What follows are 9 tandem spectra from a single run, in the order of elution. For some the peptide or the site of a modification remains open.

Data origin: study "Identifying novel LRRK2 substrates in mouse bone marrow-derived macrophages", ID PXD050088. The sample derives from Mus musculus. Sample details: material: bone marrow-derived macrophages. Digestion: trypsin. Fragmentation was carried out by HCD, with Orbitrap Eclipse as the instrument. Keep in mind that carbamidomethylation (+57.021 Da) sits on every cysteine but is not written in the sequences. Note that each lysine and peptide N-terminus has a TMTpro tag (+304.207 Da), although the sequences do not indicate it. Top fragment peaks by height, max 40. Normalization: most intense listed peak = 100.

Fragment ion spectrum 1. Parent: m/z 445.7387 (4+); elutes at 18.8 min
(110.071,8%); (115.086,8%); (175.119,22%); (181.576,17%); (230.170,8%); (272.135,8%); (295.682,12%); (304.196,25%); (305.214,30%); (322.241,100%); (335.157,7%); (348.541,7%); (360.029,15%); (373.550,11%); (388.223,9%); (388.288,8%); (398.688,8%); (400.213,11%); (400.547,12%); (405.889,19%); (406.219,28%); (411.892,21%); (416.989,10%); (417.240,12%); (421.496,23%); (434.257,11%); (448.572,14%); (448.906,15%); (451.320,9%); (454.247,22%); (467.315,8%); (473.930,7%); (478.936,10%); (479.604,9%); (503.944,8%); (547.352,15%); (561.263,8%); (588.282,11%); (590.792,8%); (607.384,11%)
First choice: ERMREDLEELR
Est. probability: 0.45
Neutral mass: 1778.926 Da
Assigned peaks: 175.119 y1 +R; 417.240 y3 +EL; 434.257 b1 +E; 295.682 b2++ +R; 400.213 y3-NH3; 305.214 intact tag

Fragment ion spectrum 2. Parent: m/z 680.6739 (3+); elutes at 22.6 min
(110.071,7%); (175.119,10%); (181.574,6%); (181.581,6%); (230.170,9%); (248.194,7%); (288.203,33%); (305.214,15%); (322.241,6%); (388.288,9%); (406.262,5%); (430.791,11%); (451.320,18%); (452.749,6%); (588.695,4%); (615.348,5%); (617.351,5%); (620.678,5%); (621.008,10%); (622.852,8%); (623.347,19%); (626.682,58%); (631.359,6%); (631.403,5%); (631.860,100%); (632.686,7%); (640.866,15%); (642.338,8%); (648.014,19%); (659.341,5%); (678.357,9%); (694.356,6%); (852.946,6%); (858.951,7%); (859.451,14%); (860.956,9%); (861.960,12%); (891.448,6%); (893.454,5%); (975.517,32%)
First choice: EM[Oxidation]S[Phospho]SSEEPRRK
Est. probability: 0.20
Next best: EM[Oxidation]SS[Phospho]SEEPRRK [0.15]; EM[Oxidation]SSS[Phospho]EEPRRK [0.15]
Neutral mass: 2039.000 Da
Assigned peaks (top candidate): 451.320 y1 +K; 430.791 y4++ +PRR; 406.262 a1; 648.014 prec-H3PO4+++; 659.341 prec-CH4SO+++; 305.214 intact tag

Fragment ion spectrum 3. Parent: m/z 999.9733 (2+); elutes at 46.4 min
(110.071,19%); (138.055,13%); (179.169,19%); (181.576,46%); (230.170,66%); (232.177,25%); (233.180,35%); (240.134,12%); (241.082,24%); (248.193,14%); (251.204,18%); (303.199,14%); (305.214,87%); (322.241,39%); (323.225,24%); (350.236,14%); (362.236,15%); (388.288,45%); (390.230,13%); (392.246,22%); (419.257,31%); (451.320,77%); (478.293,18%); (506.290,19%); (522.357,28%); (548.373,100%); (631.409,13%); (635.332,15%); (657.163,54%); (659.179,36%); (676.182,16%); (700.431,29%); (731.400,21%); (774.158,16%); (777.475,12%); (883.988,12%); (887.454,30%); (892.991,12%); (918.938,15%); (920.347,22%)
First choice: NSPQSS[Phospho]PTST[Phospho]PK
Est. probability: 0.30
Next best: NSPQS[Phospho]SPTST[Phospho]PK [0.20]
Neutral mass: 1997.932 Da
Assigned peaks (top candidate): 451.320 y1 +K; 548.373 y2 +P; 419.257 b1 +N; 506.290 b2 +S; 731.400 b4 +PQ; 631.409 y3-H3PO4; 887.454 b6-H3PO4; 478.293 a2; 305.214 intact tag

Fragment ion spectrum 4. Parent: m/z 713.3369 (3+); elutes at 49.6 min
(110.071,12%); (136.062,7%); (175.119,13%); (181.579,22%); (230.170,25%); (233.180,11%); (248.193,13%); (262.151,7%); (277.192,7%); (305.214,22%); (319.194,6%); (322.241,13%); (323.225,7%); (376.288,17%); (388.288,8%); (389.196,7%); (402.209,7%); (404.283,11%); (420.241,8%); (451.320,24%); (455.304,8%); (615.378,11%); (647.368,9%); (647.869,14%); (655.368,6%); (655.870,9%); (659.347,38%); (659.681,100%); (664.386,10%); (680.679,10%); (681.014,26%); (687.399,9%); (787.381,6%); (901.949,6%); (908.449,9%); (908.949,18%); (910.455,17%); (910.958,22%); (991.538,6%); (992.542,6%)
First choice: VM[Oxidation]AEAQGFQEARAS[Phospho]SR
Est. probability: 0.55
Next best: VM[Oxidation]AEAQGFQEARASS[Phospho]R [0.05]
Neutral mass: 2136.989 Da
Assigned peaks (top candidate): 175.119 y1 +R; 262.151 y2 +S; 404.283 b1 +V; 402.209 y4-H3PO4; 687.399 b4-CH4SO; 376.288 a1; 680.679 prec-H3PO4+++; 305.214 intact tag

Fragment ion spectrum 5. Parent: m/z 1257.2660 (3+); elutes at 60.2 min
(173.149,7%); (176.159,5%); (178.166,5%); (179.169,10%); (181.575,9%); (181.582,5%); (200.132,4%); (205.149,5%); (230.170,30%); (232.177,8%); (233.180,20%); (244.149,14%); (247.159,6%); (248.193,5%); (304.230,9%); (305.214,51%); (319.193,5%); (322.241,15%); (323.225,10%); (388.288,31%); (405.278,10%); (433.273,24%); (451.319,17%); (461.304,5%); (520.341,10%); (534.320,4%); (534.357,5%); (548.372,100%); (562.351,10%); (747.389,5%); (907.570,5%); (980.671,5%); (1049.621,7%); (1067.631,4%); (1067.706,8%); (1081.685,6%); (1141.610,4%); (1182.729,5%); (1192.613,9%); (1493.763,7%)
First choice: none found
Neutral mass: 3768.776 Da

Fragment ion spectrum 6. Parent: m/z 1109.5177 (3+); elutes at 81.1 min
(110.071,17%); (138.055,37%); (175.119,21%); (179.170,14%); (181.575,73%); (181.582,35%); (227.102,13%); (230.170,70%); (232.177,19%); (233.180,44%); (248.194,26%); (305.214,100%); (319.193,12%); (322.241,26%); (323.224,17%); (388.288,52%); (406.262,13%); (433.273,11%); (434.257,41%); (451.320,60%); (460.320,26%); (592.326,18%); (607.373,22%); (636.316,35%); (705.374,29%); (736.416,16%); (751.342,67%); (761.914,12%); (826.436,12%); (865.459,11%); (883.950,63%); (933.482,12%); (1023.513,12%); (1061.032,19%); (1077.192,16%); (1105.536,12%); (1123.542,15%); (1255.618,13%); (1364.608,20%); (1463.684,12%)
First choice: no reliable match
Neutral mass: 3325.531 Da

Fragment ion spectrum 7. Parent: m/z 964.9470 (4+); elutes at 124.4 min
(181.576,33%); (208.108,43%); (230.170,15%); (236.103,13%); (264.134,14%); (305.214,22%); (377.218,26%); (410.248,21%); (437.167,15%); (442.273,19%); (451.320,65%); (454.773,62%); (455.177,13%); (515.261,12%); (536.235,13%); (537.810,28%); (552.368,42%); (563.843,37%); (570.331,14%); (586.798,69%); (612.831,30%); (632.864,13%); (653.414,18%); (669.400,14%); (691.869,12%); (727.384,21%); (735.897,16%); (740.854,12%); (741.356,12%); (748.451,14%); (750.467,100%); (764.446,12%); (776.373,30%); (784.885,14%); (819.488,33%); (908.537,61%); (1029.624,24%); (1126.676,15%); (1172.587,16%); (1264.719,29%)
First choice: unknown
Neutral mass: 3855.759 Da

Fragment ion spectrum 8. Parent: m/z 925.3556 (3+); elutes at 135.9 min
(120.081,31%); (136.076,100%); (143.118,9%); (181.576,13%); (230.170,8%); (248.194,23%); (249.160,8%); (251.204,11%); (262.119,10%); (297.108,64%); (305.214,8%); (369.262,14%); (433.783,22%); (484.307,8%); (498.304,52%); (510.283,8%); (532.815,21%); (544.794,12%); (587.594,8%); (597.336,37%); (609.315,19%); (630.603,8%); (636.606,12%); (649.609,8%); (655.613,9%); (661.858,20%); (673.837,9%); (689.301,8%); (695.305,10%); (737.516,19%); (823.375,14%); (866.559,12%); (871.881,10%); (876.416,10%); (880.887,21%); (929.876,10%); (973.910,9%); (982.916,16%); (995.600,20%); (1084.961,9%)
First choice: none found
Neutral mass: 2773.045 Da

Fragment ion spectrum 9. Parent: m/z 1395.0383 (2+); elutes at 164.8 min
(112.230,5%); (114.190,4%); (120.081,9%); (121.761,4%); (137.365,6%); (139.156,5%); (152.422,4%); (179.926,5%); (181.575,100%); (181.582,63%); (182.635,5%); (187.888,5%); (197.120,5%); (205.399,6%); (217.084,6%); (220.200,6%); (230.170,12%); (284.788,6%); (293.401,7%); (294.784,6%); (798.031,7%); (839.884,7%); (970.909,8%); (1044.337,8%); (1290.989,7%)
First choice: no peptide assigned
Neutral mass: 2788.062 Da